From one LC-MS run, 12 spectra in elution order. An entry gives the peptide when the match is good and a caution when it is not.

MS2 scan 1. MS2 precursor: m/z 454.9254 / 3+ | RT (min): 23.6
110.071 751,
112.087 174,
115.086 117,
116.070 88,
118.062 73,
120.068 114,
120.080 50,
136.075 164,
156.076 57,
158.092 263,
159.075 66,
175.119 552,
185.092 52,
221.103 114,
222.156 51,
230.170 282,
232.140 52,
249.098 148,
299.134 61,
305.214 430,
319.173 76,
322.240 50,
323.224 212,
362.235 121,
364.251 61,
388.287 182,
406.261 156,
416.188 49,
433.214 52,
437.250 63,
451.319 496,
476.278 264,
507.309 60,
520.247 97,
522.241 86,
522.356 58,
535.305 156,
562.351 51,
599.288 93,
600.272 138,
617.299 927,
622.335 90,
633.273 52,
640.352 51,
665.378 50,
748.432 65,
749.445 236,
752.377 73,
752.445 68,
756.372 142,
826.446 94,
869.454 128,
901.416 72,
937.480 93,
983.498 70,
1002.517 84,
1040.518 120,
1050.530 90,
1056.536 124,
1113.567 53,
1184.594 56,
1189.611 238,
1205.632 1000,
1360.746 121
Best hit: [TMTpro]-GNLRPSNSGR with an M+1 precursor
P(correct): 99%
Mods: a TMTpro tag on the N-terminus
Annotation: 112.087 -> R-17 immonium; 158.092 -> y1-17; 175.119 -> y1; 232.140 -> y2; 299.134 -> internal PSN; 305.214 -> whole tag; 319.173 -> y3; 362.235 -> b1; 416.188 -> y4-17; 433.214 -> y4; 476.278 -> b2; 520.247 -> y5; 599.288 -> y6-18; 600.272 -> y6-17; 617.299 -> y6; 756.372 -> y7-17; 869.454 -> y8-17; 983.498 -> y9-17

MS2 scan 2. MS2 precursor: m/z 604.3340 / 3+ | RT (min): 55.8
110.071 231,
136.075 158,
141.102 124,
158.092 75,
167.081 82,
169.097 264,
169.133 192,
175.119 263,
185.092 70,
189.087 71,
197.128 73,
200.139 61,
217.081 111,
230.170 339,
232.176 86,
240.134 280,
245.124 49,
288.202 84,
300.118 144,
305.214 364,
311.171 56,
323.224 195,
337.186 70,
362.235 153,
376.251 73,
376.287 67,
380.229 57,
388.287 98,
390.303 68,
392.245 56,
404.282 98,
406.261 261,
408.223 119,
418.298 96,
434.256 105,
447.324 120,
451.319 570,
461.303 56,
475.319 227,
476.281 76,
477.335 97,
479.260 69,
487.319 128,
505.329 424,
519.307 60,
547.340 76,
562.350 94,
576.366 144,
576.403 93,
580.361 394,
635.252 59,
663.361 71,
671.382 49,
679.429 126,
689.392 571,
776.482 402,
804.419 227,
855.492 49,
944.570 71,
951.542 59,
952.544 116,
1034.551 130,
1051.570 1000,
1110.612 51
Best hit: SETAPAAPAAPAPVEK[TMTpro]
P(correct): 90%
Mods: a TMTpro tag on K16; Mass error: +0.2 ppm
Annotation: 189.087 -> a2; 217.081 -> b2; 300.118 -> b3-18; 305.214 -> whole tag; 380.229 -> y4-17^2+; 451.319 -> y1; 562.350 -> y2-18; 580.361 -> y2; 679.429 -> y3; 776.482 -> y4; 944.570 -> y6

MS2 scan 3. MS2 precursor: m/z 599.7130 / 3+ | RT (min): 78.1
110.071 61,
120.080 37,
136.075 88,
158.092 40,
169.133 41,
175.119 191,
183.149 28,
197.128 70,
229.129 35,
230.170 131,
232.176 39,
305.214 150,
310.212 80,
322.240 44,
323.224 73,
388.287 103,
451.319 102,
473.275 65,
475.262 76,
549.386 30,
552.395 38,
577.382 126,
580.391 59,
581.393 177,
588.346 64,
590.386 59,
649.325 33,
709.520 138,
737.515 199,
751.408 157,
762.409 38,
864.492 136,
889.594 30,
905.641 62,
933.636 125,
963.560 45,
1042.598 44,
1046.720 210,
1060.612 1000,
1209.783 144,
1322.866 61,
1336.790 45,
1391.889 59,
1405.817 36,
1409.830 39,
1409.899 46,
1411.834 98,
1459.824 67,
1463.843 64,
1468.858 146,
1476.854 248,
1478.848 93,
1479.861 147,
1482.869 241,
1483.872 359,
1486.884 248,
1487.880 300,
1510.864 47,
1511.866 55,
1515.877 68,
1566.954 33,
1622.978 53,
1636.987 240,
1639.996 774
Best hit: [TMTpro]-K[TMTpro]PVIYLSAAAR
P(correct): 99%
Mods: a TMTpro tag on the N-terminus and a TMTpro tag on K1; Mass error: +0.1 ppm
Annotation: 136.075 -> Y immonium; 158.092 -> y1-17; 175.119 -> y1; 229.129 -> y2-17; 305.214 -> whole tag; 310.212 -> internal PVI; 473.275 -> y9-18^2+; 475.262 -> y5; 588.346 -> y6; 709.520 -> a1; 737.515 -> b1; 751.408 -> y7; 864.492 -> y8; 905.641 -> a3; 933.636 -> b3; 963.560 -> y9; 1042.598 -> y10-18; 1046.720 -> b4; 1060.612 -> y10; 1209.783 -> b5; 1322.866 -> b6; 1391.889 -> b7-18; 1409.899 -> b7

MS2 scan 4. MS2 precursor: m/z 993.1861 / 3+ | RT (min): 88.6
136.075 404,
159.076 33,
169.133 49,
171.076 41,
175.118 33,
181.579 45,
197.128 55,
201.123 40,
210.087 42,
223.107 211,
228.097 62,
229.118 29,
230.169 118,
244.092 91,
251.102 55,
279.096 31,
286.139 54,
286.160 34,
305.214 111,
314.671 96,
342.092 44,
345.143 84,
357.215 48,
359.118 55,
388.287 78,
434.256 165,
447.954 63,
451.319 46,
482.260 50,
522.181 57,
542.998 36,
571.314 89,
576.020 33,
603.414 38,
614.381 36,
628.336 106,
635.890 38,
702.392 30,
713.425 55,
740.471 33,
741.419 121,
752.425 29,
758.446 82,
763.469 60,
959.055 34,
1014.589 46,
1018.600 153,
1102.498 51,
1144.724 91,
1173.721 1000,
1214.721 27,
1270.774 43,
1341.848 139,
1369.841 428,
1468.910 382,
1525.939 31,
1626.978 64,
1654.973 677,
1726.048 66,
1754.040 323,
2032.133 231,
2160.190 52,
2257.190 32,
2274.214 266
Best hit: [TMTpro]-EHGLK[TMTpro]PVVGEVYDQDIGTSYY
P(correct): 99%
Mods: a TMTpro tag on the N-terminus and a TMTpro tag on K5; Mass error: -0.0 ppm
Annotation: 136.075 -> Y immonium; 159.076 -> internal GT; 169.133 -> internal PV-28; 197.128 -> internal PV; 201.123 -> internal EV-28; 223.107 -> internal SY-28; 229.118 -> internal EV; 244.092 -> internal DQ; 251.102 -> internal SY; 279.096 -> internal YD; 286.139 -> internal VGE; 286.160 -> b2^2+; 305.214 -> whole tag; 314.671 -> b3^2+; 345.143 -> y2; 359.118 -> internal DQD; 434.256 -> b1; 482.260 -> internal PVVGE; 522.181 -> internal YDQD; 571.314 -> b2; 603.414 -> internal GLK[TMTpro]; 628.336 -> b3; 635.890 -> b6^2+; 713.425 -> a4; 740.471 -> internal HGLK[TMTpro]; 741.419 -> b4; 763.469 -> b9^2+; 959.055 -> b12^2+; 1173.721 -> b5; 1270.774 -> b6; 1341.848 -> a7; 1369.841 -> b7; 1468.910 -> b8; 1525.939 -> b9; 1626.978 -> a10; 1654.973 -> b10; 1726.048 -> a11; 1754.040 -> b11; 2032.133 -> b13; 2160.190 -> b14; 2257.190 -> b15-18

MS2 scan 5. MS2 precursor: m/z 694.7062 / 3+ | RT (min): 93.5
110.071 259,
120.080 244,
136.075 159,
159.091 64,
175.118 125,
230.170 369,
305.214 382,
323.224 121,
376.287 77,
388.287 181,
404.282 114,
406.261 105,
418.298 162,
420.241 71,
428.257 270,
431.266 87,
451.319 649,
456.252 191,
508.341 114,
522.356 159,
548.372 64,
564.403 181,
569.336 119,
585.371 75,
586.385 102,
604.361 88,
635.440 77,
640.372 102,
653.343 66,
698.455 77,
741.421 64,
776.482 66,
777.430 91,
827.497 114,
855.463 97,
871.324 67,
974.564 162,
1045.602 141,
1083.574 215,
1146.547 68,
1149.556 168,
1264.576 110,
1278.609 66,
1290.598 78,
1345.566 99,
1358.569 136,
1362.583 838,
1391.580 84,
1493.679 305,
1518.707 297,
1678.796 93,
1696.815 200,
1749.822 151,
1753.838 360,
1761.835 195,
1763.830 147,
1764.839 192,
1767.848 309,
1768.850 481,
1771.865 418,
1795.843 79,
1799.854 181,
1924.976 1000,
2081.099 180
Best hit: unidentified

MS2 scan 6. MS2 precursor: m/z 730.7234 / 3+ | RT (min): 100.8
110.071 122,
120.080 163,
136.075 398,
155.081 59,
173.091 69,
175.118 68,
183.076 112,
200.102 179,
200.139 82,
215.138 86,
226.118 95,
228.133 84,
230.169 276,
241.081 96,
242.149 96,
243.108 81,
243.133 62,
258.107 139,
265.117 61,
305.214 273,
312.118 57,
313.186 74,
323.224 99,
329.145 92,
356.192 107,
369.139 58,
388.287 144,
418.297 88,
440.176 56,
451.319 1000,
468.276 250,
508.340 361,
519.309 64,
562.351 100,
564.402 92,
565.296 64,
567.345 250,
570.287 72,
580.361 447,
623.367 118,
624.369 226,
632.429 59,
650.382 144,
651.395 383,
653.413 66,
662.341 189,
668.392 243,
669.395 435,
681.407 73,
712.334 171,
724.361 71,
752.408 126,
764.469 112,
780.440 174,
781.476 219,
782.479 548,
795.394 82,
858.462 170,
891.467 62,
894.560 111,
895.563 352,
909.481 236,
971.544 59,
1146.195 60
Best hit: AQEQLATALQNLEEAEK[TMTpro]
P(correct): 99%
Mods: a TMTpro tag on K17; Mass error: -0.8 ppm
Annotation: 183.076 -> b2-17; 200.102 -> b2; 305.214 -> whole tag; 312.118 -> b3-17; 313.186 -> internal QLA; 329.145 -> b3; 356.192 -> internal LQN; 440.176 -> b4-17; 451.319 -> y1; 562.351 -> y2-18; 570.287 -> b5; 580.361 -> y2; 651.395 -> y3; 724.361 -> b7-18; 780.440 -> y4; 795.394 -> b8-18; 891.467 -> y5-18; 909.481 -> y5

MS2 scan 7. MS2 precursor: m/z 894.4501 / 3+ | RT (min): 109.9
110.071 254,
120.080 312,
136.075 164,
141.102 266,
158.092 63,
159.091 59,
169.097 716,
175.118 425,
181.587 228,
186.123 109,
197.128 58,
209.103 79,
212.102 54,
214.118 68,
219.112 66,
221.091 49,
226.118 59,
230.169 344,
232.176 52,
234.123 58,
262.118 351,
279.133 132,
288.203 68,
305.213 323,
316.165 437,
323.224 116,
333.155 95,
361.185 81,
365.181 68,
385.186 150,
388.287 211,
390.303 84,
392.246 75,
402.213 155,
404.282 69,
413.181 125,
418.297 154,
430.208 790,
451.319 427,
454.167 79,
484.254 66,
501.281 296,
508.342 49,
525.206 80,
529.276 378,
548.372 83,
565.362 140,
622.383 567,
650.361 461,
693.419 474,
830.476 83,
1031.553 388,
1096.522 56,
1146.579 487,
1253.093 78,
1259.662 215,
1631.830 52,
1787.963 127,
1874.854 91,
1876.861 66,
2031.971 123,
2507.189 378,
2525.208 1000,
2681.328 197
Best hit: unassigned

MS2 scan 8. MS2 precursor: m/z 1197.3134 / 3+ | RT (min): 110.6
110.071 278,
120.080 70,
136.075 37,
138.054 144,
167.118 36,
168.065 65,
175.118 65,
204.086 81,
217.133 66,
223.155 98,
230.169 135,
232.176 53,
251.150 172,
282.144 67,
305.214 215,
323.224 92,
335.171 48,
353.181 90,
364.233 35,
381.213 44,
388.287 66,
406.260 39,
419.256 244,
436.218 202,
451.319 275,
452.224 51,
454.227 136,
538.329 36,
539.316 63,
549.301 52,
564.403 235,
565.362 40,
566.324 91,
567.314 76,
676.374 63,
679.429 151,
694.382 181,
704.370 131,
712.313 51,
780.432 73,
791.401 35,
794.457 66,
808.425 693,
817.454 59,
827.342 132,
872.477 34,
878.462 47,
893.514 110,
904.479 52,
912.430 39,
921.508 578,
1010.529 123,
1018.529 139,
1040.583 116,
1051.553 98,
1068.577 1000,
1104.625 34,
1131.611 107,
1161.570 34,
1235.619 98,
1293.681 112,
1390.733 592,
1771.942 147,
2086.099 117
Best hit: [TMTpro]-NFQNIFPPSATLHLSNIPPSVSEDDLK[TMTpro] with an M+1 precursor
P(correct): 99%
Mods: a TMTpro tag on the N-terminus and a TMTpro tag on K27
Annotation: 110.071 -> H immonium; 120.080 -> F immonium; 223.155 -> internal LH-28; 251.150 -> internal LH; 282.144 -> internal PPS; 305.214 -> whole tag; 353.181 -> internal PPSA; 364.233 -> internal LHL; 381.213 -> internal PPSV; 419.256 -> b1; 451.319 -> y1; 452.224 -> internal HLSN; 454.227 -> internal PPSAT; 538.329 -> a2; 549.301 -> b2-17; 564.403 -> y2; 566.324 -> b2; 567.314 -> internal PPSATL; 676.374 -> b3-18; 679.429 -> y3; 694.382 -> b3; 780.432 -> a4; 791.401 -> b4-17; 794.457 -> y4; 808.425 -> b4; 893.514 -> a5; 904.479 -> b5-17; 921.508 -> b5; 1010.529 -> y6; 1040.583 -> a6; 1051.553 -> b6-17; 1068.577 -> b6; 1293.681 -> y9; 1390.733 -> y10; 1771.942 -> b13; 2086.099 -> b16

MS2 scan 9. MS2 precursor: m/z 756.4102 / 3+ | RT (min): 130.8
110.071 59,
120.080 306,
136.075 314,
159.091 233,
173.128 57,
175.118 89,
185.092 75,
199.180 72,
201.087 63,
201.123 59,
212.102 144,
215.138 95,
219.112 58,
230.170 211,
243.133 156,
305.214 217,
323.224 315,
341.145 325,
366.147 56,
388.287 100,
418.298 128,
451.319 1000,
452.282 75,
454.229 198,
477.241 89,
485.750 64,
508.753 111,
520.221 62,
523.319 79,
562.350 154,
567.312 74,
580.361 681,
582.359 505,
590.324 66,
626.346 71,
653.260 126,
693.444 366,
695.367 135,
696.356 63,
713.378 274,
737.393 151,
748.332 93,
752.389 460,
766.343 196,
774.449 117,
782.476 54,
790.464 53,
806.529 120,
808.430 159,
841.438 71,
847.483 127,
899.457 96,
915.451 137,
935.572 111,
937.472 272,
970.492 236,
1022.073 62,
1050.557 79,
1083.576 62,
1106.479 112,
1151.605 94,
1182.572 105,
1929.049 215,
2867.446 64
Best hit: AFM[Oxidation]TADLPNELIELLEK[TMTpro]
P(correct): 99%
Mods: oxidation on M3 and a TMTpro tag on K17; Mass error: -0.2 ppm
Annotation: 120.080 -> F immonium; 219.112 -> b2; 305.214 -> whole tag; 341.145 -> internal PNE; 366.147 -> b3; 451.319 -> y1; 454.229 -> internal LPNE; 520.221 -> b5-18; 562.350 -> y2-18; 567.312 -> internal PNELI; 580.361 -> y2; 653.260 -> b6; 693.444 -> y3; 696.356 -> internal PNELIE; 748.332 -> b7-18; 766.343 -> b7; 806.529 -> y4; 935.572 -> y5; 1106.479 -> b10

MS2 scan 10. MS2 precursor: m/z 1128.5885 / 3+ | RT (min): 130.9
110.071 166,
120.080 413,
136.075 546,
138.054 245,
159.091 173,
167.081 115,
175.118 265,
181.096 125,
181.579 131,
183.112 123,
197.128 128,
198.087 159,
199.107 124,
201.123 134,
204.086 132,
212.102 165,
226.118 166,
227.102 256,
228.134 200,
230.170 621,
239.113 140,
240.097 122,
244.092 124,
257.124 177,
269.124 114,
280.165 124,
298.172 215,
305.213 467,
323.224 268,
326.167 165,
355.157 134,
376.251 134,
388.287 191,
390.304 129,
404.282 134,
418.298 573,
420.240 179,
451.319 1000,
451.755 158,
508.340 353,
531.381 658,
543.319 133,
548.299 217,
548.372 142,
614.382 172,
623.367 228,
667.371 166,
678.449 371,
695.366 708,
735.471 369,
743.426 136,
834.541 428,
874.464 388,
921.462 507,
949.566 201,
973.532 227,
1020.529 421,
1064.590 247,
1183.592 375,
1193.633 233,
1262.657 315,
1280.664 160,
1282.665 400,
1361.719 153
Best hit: [TMTpro]-LIFGVDDESVQQVAQSMGTVVMEYK[TMTpro] with an M+2 precursor
P(correct): 40%
Lower-ranked matches: [TMTpro]-LIFGVDDESVQ[Deamidated]QVAQSMGTVVMEYK[TMTpro] with an M+1 precursor (confidence 20%); [TMTpro]-LIFGVDDESVQQVAQ[Deamidated]SMGTVVMEYK[TMTpro] with an M+1 precursor (confidence 20%); [TMTpro]-LIFGVDDESVQQ[Deamidated]VAQSMGTVVMEYK[TMTpro] with an M+1 precursor (confidence 20%)
Annotation (best match): 120.080 -> F immonium; 136.075 -> Y immonium; 183.112 -> internal TV-18; 201.123 -> internal TV; 228.134 -> internal VQ; 257.124 -> internal QQ; 305.213 -> whole tag; 390.304 -> a1; 418.298 -> b1; 451.319 -> y1; 531.381 -> b2; 614.382 -> y2; 678.449 -> b3; 735.471 -> b4; 743.426 -> y3; 834.541 -> b5; 874.464 -> y4; 949.566 -> b6; 973.532 -> y5; 1064.590 -> b7; 1193.633 -> b8; 1262.657 -> b9-18; 1280.664 -> b9; 1361.719 -> y9

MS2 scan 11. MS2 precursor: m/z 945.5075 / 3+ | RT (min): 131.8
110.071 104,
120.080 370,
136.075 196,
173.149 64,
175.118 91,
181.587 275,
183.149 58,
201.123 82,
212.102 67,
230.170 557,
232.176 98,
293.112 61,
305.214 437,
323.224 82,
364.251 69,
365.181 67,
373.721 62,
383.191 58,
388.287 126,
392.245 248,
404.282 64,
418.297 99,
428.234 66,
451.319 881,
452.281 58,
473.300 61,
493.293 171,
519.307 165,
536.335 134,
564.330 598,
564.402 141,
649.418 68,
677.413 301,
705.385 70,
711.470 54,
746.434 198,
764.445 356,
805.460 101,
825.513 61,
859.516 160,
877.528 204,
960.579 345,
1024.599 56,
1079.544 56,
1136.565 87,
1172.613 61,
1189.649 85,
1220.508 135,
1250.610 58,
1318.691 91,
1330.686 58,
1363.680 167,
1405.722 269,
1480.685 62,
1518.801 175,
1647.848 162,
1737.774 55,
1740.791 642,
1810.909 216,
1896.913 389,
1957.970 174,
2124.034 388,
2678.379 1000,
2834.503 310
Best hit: [TMTpro]-STAISLFYELSENDLNFIK[TMTpro] and a sodium ion in place of a proton (+21.982 Da), position not fixed by the fragments
P(correct): 90%
Annotation: 120.080 -> F immonium; 136.075 -> Y immonium; 201.123 -> internal IS; 293.112 -> internal YE; 305.214 -> whole tag; 364.251 -> a1; 392.245 -> b1; 451.319 -> y1; 493.293 -> b2; 536.335 -> a3; 564.330 -> b3; 564.402 -> y2; 649.418 -> a4; 677.413 -> b4; 711.470 -> y3; 746.434 -> b5-18; 764.445 -> b5; 825.513 -> y4; 859.516 -> b6-18; 877.528 -> b6; 1024.599 -> b7; 1079.544 -> y15^2+; 1172.613 -> y7-17; 1189.649 -> y7; 1318.691 -> y8; 1405.722 -> y9; 1518.801 -> y10; 1647.848 -> y11; 1810.909 -> y12; 1896.913 -> b14; 1957.970 -> y13; 2124.034 -> b16; 2834.503 -> p

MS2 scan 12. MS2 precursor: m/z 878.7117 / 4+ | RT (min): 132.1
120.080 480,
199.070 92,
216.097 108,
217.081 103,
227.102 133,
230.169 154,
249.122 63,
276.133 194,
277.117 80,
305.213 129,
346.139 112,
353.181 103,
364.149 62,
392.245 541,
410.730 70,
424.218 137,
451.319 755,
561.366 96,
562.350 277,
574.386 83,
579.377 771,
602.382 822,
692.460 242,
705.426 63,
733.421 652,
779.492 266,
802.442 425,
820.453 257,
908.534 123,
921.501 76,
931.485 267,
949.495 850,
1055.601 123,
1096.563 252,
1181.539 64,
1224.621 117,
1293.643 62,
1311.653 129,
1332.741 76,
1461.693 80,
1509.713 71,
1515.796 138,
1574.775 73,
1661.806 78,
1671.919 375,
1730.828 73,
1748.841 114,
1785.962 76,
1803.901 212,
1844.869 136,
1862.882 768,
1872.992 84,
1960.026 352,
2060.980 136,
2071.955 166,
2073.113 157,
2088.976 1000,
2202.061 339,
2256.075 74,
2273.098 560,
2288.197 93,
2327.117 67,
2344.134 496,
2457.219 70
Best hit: [TMTpro]-SPLMSEFQSQISSNPELAAIFESIQK[TMTpro] + a sodium ion in place of a proton (+21.982 Da) (site open)
P(correct): 90%
Annotation: 120.080 -> F immonium; 199.070 -> internal SE-18; 216.097 -> internal QS; 217.081 -> internal SE; 249.122 -> internal EF-28; 276.133 -> internal FQ; 277.117 -> internal EF; 305.213 -> whole tag; 346.139 -> internal SEF-18; 364.149 -> internal SEF; 392.245 -> b1; 451.319 -> y1; 561.366 -> y2-18; 562.350 -> y2-17; 574.386 -> a3; 579.377 -> y2; 602.382 -> b3; 692.460 -> y3; 705.426 -> a4; 733.421 -> b4; 779.492 -> y4; 802.442 -> b5-18; 820.453 -> b5; 908.534 -> y5; 921.501 -> a6; 931.485 -> b6-18; 949.495 -> b6; 1055.601 -> y6; 1096.563 -> b7; 1224.621 -> b8; 1293.643 -> b9-18; 1311.653 -> b9; 1671.919 -> y12; 1785.962 -> y13; 1872.992 -> y14; 1960.026 -> y15; 2060.980 -> a16; 2071.955 -> b16-17; 2073.113 -> y16; 2088.976 -> b16; 2202.061 -> b17; 2256.075 -> b18-17; 2273.098 -> b18; 2288.197 -> y18; 2327.117 -> b19-17; 2344.134 -> b19; 2457.219 -> b20

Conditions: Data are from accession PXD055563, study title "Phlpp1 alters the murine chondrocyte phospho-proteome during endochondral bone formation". Species: Mus musculus. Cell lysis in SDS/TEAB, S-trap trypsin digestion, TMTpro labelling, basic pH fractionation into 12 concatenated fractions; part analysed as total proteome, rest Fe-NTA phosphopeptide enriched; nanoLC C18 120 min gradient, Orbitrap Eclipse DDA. Experimental condition: material: chondrocytes; extract: total protein (unenriched); fraction: 12. Digestion of the proteins employed trypsin.